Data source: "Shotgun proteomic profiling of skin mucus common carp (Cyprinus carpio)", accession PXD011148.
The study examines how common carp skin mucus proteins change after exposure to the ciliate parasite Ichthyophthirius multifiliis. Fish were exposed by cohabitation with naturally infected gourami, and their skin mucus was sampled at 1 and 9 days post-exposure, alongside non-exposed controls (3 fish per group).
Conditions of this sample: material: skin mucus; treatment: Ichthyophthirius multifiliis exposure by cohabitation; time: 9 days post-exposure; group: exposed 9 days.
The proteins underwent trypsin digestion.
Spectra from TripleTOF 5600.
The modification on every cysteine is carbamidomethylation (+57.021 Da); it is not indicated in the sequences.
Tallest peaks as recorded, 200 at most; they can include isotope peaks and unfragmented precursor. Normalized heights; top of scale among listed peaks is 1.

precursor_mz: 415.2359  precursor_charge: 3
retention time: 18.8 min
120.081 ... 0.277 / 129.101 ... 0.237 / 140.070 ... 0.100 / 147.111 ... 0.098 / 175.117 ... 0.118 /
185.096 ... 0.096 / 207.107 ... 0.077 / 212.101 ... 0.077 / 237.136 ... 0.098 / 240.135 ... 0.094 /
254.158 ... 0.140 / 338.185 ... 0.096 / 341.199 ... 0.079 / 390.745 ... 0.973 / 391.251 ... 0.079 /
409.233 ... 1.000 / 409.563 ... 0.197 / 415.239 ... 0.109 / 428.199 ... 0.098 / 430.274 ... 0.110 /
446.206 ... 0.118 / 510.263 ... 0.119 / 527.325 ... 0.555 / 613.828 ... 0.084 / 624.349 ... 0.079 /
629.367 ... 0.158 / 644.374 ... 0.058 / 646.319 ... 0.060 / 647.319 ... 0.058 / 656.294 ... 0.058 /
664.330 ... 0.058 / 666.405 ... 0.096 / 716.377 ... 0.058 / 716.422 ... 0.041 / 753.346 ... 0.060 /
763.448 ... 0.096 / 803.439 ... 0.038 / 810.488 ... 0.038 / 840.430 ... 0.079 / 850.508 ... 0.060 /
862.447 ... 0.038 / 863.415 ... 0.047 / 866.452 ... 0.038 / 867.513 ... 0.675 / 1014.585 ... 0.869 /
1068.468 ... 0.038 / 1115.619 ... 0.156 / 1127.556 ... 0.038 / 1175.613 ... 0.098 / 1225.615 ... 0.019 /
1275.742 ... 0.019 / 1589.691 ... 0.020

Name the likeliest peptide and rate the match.
* QTFSPRPALAR - 99%

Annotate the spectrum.
120.081 [imm F], 175.117 [y1], 212.101 [b2-H2O], 254.158 [internal PR], 390.745 [y7++], 409.233 [p-H2O+++], 409.563 [p-H2O+++ iso1], 430.274 [y4], 446.206 [b4-H2O], 527.325 [y5], 666.405 [y6-NH3], 763.448 [y7-NH3], 867.513 [y8], 1014.585 [y9], 1115.619 [y10]